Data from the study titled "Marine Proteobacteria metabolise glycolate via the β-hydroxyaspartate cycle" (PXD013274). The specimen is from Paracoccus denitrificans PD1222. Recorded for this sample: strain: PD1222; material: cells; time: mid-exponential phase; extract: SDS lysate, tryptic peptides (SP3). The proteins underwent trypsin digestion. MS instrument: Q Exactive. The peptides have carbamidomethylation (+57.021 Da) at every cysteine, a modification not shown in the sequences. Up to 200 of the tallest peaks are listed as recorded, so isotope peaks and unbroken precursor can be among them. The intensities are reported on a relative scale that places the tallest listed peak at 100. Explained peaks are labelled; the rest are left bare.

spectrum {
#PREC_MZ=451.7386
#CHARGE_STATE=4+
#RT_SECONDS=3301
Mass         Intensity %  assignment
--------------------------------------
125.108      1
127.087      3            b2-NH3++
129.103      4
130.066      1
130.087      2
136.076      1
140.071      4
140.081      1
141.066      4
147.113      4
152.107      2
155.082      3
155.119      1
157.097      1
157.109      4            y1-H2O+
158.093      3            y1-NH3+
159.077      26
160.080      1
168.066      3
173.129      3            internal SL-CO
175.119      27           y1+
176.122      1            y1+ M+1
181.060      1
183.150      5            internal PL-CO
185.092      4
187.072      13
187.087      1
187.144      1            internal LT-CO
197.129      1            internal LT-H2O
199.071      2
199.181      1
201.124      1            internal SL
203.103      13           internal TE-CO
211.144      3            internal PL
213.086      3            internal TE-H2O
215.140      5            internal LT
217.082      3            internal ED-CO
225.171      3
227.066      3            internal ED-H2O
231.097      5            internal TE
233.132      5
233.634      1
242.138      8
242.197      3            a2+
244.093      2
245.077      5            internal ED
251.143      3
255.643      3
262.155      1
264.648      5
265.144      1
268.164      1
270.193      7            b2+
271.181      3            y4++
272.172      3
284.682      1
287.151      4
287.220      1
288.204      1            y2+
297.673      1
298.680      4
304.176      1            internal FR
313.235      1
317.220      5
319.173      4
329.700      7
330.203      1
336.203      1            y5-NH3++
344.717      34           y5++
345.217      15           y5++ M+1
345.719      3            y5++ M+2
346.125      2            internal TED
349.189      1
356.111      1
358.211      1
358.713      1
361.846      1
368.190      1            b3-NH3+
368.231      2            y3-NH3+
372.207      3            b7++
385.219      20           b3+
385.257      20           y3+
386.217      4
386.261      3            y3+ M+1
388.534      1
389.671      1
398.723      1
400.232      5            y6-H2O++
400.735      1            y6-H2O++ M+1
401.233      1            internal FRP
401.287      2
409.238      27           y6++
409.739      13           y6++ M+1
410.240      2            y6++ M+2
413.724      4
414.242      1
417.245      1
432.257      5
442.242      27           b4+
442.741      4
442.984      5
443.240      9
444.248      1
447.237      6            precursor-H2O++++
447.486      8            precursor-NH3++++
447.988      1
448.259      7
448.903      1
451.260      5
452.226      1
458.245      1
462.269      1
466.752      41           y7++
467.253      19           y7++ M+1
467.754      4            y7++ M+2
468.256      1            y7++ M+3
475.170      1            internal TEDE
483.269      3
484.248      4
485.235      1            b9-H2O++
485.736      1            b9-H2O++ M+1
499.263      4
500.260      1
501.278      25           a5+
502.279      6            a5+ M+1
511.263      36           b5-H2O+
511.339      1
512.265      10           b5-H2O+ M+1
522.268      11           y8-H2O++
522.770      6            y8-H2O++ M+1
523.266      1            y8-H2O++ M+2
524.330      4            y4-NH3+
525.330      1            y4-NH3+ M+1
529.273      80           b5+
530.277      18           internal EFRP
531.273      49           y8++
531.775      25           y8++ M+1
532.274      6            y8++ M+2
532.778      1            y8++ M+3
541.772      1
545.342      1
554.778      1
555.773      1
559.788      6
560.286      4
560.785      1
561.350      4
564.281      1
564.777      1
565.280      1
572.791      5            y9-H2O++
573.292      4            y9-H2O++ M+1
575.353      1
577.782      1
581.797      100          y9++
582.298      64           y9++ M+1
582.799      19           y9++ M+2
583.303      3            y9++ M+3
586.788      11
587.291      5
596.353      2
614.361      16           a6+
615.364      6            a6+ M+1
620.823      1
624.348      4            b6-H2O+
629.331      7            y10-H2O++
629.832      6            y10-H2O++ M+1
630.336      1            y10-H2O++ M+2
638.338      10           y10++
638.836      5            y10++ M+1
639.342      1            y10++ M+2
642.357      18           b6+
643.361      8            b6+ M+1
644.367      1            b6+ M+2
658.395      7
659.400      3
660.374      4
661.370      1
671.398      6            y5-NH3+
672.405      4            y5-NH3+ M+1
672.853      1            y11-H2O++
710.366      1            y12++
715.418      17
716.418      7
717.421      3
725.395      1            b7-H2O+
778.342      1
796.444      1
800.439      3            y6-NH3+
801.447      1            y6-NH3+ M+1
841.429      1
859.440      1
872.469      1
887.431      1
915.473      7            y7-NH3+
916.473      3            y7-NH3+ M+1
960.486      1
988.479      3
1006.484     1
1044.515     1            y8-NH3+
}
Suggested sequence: RLDGSLTEDEFRPLR
Chance of being right: 99%
Modified residues: none
Chemical formula: C77H126N24O26
Precursor mass error: -1.2 ppm
Backbone bonds with an ion: 13 of 14
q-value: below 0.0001
Protein match: Nitrite/sulfite reductase, hemoprotein beta-component, ferrodoxin domain protein (Pden_0655, A1AZS3)
Location: 26-40
Species: Paracoccus denitrificans
Order taken from the database: R1-L2
Probably co-isolated: DAGPLMGLK/2 at m/z 451.24, with 147.113 (y1+) | 187.072 (b2+) | 244.093 (b3+) | 317.220 (y3+) | 448.259 (y4+) | 658.395 (y6+) | 715.418 (y7+)